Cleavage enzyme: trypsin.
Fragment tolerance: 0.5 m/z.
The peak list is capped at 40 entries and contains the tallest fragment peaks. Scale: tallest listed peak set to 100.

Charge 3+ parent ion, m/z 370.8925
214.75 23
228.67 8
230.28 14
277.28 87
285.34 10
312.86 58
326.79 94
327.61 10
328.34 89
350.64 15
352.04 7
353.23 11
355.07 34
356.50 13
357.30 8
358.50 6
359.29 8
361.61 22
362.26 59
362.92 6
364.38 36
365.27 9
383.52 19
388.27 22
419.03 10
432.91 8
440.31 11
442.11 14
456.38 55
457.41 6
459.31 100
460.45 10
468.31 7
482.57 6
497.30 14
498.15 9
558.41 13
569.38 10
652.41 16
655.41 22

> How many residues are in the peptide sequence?
The peptide has 10 residues.

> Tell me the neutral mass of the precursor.
1109.656 Da, calculated as (m/z − 1.00728) × 3.

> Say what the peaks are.
  388.27 y(3)
  459.31 y(4)
  230.28 y(4)^2
  558.41 y(5)
  655.41 y(6)
  328.34 y(6)^2
  456.38 b(4)
  228.67 b(4)^2
  277.28 b(5)^2
  652.41 b(6)
  326.79 b(6)^2
  362.26 b(7)^2
  419.03 b(8)^2
  353.23 b(7)-18^2
  457.41 b(4) isotope
  460.45 y(4) isotope

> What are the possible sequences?
AREVPVAIQK - very high, 99%

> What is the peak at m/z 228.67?
m/z: 228.67 | Ion: b(4)^2 | Description: the first 4 residues (AREV), charge 2+

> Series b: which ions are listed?
b4, b5, b6, b7 and b8.